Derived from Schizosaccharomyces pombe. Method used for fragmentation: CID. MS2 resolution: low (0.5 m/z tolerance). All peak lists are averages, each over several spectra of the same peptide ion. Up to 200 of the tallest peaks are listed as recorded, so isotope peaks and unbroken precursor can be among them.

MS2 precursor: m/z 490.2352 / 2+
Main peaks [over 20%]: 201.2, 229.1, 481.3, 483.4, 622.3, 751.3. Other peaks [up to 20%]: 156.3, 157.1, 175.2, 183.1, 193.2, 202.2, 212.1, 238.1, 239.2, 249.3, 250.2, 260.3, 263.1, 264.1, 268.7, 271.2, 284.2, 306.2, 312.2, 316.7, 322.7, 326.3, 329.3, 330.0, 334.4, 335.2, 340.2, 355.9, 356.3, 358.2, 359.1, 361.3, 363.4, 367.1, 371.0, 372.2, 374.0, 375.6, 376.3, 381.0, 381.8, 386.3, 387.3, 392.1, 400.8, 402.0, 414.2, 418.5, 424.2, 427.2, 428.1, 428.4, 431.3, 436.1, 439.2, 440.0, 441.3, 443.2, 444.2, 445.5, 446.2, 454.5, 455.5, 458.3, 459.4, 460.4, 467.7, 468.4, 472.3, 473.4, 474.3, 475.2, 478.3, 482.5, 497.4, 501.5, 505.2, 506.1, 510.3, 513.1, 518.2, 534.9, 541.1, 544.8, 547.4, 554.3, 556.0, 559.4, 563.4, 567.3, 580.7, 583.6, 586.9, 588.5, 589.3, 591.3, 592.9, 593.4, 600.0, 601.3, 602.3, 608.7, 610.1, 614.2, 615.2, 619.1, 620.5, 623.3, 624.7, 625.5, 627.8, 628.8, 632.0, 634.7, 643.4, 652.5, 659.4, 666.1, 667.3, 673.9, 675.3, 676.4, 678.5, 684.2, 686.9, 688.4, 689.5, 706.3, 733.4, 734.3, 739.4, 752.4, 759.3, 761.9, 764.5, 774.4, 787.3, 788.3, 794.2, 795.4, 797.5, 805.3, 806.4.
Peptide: DLEFNWR - 0.98
Formula: C45H62N12O13; Calculated monoisotopic mass: 978.4559 Da; Bonds covered: 5 of 6; Source protein: Serine/threonine-protein kinase sid2 (sid2, Q09898); Protein's organism: Schizosaccharomyces pombe
Marked peaks:
| m/z | ion |
|---|---|
| 175.2 | y1 |
| 201.2 | a2 |
| 229.1 | b2 |
| 340.2 | b3-H2O |
| 358.2 | b3 |
| 359.1 | b3 M+1 |
| 361.3 | y2 |
| 475.2 | y3 |
| 481.3 | precursor-H2O 2+ |
| 505.2 | b4 |
| 506.1 | b4 M+1 |
| 601.3 | b5-H2O |
| 602.3 | b5-NH3 |
| 622.3 | y4 |
| 623.3 | y4 M+1 |
| 733.4 | y5-H2O |
| 734.3 | y5-H2O M+1 |
| 751.3 | y5 |
| 752.4 | y5 M+1 |
| 788.3 | b6-NH3 |
| 805.3 | b6 |
| 806.4 | b6 M+1 |